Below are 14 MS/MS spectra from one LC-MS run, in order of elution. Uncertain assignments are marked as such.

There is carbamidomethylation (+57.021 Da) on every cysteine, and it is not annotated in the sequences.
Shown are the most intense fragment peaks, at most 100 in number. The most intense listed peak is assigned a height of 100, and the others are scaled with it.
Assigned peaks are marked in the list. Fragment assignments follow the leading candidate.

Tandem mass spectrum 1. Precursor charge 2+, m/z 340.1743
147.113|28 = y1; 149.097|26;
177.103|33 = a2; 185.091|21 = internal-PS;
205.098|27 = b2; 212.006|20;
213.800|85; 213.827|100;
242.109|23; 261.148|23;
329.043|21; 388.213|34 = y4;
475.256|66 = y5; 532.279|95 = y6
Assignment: FGSGPSK
Match confidence: 99%
Source protein: Phosphoserine aminotransferase (serC, P9WQ73)
Organism: Mycobacterium tuberculosis

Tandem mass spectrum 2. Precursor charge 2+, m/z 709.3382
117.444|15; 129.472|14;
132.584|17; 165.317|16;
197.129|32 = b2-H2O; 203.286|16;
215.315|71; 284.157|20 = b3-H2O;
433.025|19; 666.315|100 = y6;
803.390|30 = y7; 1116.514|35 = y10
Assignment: LTSPSEHPYGSSR
Match confidence: 90%
Source protein: dCTP deaminase, dUMP-forming (dcd, P9WP17)
Organism: Mycobacterium tuberculosis

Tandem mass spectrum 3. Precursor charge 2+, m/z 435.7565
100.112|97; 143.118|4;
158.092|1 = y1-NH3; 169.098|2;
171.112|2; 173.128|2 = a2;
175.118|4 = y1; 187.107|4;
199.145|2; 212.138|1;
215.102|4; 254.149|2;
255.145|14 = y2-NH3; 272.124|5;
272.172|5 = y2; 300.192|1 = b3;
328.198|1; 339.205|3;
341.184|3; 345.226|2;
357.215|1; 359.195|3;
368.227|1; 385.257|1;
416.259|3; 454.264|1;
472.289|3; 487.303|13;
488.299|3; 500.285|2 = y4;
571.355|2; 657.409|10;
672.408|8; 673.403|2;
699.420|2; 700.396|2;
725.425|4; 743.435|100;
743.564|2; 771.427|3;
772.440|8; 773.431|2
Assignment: ISVAIDPR
Match confidence: 85%
Other contenders: ISVADIPR (5%)
Source protein: Putative envelope-preserving system protein Rv2743c (Rv2743c, I6YA50)
Organism: Mycobacterium tuberculosis
Probably co-isolated: VDGIAAGLR (2+, m/z 436.25): b2 215.102, b3 272.124, y3 345.226, y4 416.259, y7 657.409

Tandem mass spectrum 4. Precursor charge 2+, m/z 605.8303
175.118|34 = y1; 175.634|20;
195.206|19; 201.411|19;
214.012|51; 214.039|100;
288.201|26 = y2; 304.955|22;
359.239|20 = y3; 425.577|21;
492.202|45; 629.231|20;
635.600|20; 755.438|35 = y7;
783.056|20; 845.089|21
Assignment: SDPRPALDAIR
Match confidence: 90%

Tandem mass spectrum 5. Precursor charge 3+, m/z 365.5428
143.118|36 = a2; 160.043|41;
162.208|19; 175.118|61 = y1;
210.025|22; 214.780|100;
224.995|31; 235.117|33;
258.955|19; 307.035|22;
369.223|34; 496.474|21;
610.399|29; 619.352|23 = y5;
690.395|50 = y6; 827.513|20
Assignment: VAPHALSMLR
Match confidence: 90%

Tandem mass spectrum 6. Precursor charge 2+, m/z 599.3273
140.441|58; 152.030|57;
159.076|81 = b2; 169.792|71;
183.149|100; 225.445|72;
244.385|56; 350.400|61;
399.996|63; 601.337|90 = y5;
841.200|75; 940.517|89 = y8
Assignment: SAVPIEPDTIR
Match confidence: 90%
Source protein: 4-hydroxy-tetrahydrodipicolinate synthase (dapA, P9WP25)
Organism: Mycobacterium tuberculosis

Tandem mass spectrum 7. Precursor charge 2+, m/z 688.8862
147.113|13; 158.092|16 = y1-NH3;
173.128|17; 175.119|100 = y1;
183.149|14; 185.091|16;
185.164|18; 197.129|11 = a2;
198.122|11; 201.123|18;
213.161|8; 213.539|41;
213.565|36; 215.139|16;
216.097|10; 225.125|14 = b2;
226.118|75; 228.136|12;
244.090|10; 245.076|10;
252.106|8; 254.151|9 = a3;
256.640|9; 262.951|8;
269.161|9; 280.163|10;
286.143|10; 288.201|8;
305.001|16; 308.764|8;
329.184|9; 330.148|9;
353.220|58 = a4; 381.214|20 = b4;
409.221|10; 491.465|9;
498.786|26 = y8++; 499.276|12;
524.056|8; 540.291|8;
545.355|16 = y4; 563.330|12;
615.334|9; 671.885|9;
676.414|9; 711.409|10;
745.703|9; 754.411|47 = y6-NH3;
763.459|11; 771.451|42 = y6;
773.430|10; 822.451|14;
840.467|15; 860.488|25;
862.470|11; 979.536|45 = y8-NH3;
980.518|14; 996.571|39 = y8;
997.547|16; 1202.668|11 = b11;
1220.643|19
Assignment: [Gln->pyro-Glu]-QLGVPQPETLRR
Match confidence: 90%
Source protein: 3-oxoacyl-[acyl-carrier-protein] reductase [NADH] (fabG4, I6Y778)
Organism: Mycobacterium tuberculosis

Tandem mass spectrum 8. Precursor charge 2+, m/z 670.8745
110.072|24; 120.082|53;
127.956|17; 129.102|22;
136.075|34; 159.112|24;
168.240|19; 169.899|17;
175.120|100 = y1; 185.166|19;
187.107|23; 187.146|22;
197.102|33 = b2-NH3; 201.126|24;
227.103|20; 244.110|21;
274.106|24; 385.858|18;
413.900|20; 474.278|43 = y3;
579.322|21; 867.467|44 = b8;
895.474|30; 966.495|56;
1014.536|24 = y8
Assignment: GRLPTLNDWLR
Match confidence: 90%

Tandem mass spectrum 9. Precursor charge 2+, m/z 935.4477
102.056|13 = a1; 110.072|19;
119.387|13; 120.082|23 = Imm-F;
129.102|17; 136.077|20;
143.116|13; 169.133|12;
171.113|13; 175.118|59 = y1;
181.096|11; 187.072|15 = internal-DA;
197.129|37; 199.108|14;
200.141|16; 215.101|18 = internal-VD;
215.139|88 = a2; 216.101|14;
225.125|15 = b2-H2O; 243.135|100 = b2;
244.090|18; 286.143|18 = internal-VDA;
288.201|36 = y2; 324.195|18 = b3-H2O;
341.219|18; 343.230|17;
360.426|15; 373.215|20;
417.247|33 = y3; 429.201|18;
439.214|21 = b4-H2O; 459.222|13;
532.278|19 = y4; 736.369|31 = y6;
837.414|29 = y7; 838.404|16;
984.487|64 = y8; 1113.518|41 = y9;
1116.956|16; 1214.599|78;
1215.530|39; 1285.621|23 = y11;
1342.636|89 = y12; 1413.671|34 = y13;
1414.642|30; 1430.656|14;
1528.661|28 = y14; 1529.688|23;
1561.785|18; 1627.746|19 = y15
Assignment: ELVDAGATEFTGFDELR
Match confidence: 99%
Source protein: Alanine--tRNA ligase (alaS, P9WFW7)
Organism: Mycobacterium tuberculosis

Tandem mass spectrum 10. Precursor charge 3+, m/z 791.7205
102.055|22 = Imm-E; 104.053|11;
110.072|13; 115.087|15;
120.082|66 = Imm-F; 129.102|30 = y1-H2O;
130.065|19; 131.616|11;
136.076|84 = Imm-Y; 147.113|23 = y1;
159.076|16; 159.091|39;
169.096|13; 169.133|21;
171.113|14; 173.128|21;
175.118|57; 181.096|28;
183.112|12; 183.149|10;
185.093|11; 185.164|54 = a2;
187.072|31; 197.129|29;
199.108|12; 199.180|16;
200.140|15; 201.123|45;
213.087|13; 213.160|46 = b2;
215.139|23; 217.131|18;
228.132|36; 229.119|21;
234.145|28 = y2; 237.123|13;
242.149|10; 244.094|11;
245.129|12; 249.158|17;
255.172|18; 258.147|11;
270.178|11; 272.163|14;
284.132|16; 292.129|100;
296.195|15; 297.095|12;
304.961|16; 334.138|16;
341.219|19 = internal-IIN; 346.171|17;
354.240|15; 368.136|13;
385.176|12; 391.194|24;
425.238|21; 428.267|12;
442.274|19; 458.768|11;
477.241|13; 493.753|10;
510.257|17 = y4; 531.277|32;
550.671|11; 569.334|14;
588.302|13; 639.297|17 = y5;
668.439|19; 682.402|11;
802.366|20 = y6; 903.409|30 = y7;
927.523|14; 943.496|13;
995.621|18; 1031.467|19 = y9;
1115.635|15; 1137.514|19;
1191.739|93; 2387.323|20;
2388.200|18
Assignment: VIINLEPFTGEEGATYEFESK
Match confidence: 90%
Source protein: Elongation factor G (fusA, P9WNM7)
Organism: Mycobacterium tuberculosis

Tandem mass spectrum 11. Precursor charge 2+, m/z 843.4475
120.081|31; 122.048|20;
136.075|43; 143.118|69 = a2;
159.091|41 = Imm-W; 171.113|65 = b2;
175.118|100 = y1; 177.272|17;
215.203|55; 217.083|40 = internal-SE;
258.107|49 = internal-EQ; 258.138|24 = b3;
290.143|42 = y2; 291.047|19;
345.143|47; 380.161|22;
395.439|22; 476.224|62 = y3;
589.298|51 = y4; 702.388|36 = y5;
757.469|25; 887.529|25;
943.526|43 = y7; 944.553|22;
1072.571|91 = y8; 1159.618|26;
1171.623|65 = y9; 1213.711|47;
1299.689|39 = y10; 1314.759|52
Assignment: AVSEQVEQLLLWDR
Match confidence: 99%
Source protein: Uncharacterized protein Rv2226 (Rv2226, P9WLH9)
Organism: Mycobacterium tuberculosis

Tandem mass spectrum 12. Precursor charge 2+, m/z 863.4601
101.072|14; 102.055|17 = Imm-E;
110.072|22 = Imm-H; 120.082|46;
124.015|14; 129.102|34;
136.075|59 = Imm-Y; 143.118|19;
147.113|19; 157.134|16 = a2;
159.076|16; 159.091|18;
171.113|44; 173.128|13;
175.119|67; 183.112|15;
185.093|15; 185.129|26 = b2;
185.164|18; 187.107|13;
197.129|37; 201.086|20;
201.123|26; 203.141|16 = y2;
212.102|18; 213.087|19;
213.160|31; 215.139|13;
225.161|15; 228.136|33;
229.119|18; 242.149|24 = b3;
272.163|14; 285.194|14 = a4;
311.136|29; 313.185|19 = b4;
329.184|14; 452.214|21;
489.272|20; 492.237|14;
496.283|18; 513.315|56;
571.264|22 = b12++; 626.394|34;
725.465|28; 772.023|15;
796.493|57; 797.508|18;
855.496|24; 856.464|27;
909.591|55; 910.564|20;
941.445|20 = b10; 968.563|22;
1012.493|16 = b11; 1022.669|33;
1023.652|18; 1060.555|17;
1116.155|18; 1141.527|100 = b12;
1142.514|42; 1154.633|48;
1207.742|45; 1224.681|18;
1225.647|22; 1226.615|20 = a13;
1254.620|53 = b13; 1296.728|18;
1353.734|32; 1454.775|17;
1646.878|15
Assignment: LAGAYGEHAAAEIVAVLA
Match confidence: 90%
Source protein: Adenosine kinase (adoK, P9WID5)
Organism: Mycobacterium tuberculosis
Probably co-isolated: AGVEYGQLLAVLPLQR (2+, m/z 864.00): y1 175.119, b3 228.136, y4 513.315, y5 626.394, y6 725.465, y8 909.591, y9 1022.669

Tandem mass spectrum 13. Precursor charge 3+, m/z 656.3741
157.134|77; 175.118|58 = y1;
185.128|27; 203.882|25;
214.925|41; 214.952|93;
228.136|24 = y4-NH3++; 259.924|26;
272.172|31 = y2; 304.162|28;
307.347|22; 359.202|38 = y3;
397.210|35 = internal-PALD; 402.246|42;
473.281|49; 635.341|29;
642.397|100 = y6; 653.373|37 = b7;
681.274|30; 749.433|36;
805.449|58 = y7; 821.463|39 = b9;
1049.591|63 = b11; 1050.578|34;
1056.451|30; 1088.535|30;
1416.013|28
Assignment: AARPVASPALDLYGLLSPR
Match confidence: 90%

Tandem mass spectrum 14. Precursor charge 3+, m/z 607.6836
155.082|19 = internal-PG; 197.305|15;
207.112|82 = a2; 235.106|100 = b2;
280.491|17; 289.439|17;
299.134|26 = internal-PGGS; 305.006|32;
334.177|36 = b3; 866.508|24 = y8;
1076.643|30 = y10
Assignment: SFVLPGGSPLSALLHVAR
Match confidence: 60%
Other contenders: anything else (40%)

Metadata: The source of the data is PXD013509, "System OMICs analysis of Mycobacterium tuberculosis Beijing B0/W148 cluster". The analysed material came from Mycobacterium tuberculosis. Proteogenomic and multi-omics characterisation of Mycobacterium tuberculosis strain RUS_B0, a representative of the Beijing B0/W148 cluster, compared with reference strain H37Rv. Label-free proteomics of cultured cells was combined with genome and RNA-seq data to find expression differences, correct gene start sites and identify new genes; the H37Rv proteome came from a separate dataset. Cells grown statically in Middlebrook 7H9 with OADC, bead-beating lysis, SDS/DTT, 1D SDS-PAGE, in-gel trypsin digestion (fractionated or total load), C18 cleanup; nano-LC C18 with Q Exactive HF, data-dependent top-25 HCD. Conditions of this sample: material: cells; medium: Middlebrook 7H9 with OADC; extract: whole-cell lysate, in-gel trypsin digest. Digest: trypsin.